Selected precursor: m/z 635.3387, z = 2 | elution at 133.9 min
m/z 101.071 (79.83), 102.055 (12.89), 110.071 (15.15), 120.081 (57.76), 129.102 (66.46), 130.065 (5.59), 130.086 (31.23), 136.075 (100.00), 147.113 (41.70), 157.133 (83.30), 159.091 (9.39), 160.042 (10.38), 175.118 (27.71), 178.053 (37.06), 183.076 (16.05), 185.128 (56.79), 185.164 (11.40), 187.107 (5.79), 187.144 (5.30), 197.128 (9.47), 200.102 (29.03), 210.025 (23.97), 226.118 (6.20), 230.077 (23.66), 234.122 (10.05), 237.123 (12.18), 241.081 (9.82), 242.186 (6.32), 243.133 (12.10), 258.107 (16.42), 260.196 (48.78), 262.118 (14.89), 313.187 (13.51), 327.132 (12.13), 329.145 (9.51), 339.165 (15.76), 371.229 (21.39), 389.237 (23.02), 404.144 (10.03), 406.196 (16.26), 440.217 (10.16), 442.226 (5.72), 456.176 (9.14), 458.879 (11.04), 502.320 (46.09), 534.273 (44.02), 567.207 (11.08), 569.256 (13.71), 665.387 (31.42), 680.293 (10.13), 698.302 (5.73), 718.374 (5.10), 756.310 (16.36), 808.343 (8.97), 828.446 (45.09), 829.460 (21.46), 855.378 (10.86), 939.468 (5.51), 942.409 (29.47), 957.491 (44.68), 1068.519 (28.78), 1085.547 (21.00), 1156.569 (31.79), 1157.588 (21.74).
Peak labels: 147.113 is y1 +K, 260.196 is y2 +L, 389.237 is y3 +E, 502.320 is y4 +L, 665.387 is y5 +Y, 828.446 is y6 +Y, 957.491 is y7 +E, 1085.547 is y8 +Q, 1156.569 is y9 +A, 185.128 is b2 +IA, 313.187 is b3 +Q, 442.226 is b4 +E, 129.102 is y1-18, 130.086 is y1-17, 242.186 is y2-18, 371.229 is y3-18, 939.468 is y7-18, 1068.519 is y8-17, 534.273 is y8-18^2, 157.133 is a2, 200.102 is int AQ, 243.133 is int LE, 258.107 is int QE, 327.132 is int YY, 329.145 is int AQE, 406.196 is int YLE, 440.217 is int YYL, 456.176 is int EYY, 569.256 is int EYYL, 101.071 is imm. Q, 102.055 is imm. E, 136.075 is imm. Y
Putative peptide: IAQEYYLELK, 99%
Formula: C60H92N12O18
Explained intensity: 68%
Backbone bonds with an ion: 9 of 9
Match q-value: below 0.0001
Taxon: Mus musculus
Precursor neutral mass: 1268.663 Da
Residues the ladder does not order: none

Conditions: Species in the dataset: Homo sapiens and Mus musculus. Sample conditions: material: heart; time: adult (90 days); extract: mitochondria-enriched protein extract. The digestion used trypsin. MS instrument: Q Exactive.